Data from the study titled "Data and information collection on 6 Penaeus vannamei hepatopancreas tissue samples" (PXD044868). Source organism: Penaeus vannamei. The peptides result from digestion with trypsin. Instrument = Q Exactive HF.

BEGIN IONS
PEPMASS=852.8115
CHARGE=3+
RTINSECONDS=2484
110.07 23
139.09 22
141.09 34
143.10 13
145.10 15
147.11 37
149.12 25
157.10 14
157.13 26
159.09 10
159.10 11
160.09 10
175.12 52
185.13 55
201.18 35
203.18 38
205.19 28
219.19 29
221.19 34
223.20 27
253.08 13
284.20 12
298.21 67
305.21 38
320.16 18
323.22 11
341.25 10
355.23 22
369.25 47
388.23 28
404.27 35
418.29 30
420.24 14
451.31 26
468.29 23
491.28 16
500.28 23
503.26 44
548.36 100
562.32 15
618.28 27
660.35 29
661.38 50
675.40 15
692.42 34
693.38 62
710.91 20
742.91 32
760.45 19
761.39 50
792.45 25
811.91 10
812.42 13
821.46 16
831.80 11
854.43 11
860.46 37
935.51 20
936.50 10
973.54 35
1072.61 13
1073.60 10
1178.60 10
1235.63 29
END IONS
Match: (itraq8)-M(ox)K(itraq8)DITGDVVLVTGGGSGIGR (highly likely, 90%)
PTMs: an iTRAQ 8-plex tag on the N-terminus, oxidation on M1 and an iTRAQ 8-plex tag on K2 | Error: -3.0 ppm | Source protein: Putative epidermal retinol dehydrogenase 2-like isoform X1 (C7M84_014524, A0A423ST77) | Residues: 157-176 | Residues whose order the peaks leave open: M1-D3, I4-D7, G13-G19
Fragment matches:
* 175.12 = y1
* 491.28 = b3-H2O++
* 500.28 = b3++
* 660.35 = y8
* 693.38 = b7++
* 742.91 = b8++
* 761.39 = y9
* 792.45 = b9++
* 860.46 = y10
* 973.54 = y11
* 1072.61 = y12